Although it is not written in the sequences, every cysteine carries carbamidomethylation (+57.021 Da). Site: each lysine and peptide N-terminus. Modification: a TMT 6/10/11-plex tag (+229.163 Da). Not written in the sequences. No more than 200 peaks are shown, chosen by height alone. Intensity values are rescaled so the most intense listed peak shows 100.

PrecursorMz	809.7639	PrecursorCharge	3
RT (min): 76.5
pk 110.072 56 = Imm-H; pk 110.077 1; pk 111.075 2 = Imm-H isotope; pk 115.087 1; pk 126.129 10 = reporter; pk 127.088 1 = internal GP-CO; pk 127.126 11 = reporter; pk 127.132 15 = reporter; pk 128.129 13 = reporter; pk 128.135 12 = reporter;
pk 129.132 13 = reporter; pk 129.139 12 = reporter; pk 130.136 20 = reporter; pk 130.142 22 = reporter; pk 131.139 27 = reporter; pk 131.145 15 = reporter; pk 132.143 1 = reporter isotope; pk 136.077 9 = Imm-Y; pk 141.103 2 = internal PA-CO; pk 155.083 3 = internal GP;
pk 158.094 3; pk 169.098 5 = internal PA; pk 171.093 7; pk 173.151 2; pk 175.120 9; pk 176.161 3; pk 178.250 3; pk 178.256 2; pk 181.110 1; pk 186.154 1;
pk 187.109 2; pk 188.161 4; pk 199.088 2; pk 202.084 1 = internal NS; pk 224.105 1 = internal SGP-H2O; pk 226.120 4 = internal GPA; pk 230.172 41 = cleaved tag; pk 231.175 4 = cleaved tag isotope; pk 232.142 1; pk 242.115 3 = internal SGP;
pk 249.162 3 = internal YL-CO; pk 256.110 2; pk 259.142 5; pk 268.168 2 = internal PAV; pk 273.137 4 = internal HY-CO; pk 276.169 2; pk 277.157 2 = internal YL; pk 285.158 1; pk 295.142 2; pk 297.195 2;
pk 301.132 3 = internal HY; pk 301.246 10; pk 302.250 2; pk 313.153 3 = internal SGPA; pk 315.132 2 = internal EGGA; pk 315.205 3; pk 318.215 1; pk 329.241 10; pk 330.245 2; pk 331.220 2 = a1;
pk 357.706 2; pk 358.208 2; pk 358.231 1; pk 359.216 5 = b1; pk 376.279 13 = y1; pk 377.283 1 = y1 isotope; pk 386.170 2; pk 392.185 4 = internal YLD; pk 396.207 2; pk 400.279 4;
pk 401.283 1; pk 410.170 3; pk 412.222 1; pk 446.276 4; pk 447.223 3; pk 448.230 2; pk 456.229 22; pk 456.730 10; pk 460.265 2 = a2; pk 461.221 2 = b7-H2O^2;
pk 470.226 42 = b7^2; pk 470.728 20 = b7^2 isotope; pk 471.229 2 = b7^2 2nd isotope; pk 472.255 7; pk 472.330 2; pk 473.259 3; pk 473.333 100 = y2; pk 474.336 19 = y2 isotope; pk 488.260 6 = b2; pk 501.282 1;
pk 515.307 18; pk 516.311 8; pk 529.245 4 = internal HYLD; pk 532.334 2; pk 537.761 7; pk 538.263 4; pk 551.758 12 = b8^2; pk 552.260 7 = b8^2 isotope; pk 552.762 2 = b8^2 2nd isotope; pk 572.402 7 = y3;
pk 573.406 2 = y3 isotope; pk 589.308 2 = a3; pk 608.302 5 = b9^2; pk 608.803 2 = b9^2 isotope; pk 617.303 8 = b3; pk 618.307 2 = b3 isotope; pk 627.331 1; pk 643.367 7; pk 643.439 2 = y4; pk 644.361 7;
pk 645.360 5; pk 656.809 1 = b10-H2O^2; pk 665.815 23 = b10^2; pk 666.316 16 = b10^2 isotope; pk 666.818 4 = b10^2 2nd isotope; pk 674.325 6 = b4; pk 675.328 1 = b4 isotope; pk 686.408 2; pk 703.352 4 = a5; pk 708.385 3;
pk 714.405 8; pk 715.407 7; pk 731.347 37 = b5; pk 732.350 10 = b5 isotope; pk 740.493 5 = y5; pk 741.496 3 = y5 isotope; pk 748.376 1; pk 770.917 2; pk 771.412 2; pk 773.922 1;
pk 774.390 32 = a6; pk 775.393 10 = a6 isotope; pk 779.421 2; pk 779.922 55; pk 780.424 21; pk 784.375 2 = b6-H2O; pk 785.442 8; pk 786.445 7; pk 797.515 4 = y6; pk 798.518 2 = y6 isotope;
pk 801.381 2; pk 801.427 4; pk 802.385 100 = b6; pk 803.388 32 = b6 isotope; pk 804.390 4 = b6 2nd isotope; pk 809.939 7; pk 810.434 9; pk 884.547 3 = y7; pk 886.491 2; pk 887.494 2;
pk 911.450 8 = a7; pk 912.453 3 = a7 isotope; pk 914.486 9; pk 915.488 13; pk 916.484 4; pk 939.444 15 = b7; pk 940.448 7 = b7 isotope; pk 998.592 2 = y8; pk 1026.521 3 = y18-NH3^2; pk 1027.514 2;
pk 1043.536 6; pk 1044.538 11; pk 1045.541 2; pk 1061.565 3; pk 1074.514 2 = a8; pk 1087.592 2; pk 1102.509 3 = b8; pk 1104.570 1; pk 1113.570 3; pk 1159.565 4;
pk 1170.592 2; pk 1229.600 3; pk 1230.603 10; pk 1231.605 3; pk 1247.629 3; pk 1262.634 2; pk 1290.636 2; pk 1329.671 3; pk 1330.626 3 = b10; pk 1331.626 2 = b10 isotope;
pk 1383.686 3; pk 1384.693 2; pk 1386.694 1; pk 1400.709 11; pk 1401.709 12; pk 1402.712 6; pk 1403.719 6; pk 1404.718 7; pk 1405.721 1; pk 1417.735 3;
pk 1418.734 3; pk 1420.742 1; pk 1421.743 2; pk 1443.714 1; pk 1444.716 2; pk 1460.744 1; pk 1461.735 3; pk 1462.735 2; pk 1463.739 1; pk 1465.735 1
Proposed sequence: Q(+0.98)EEGGAHYLDVNSGPAVPK
Match probability: 99%
Mods: deamidation on Q1 | Calculated mass: 2426.2483 Da | Precursor error: +8.9 ppm | Backbone bonds with an ion: 18 of 18 | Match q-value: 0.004 | Protein: Dihydropteroate synthase DHPS (Dhaf_2792, B8FX97) | Protein positions: 34-52 | Residues whose order the peaks leave open: none

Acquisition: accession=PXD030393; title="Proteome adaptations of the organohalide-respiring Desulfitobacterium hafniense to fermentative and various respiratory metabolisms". Material from Desulfitobacterium hafniense DCB-2 was analysed. The sample: strain: DCB-2; material: cells; extract: OFF-Gel peptide fraction; fraction: 01. Proteolysis: trypsin. Fragmentation: HCD; instrument: Orbitrap Fusion Lumos.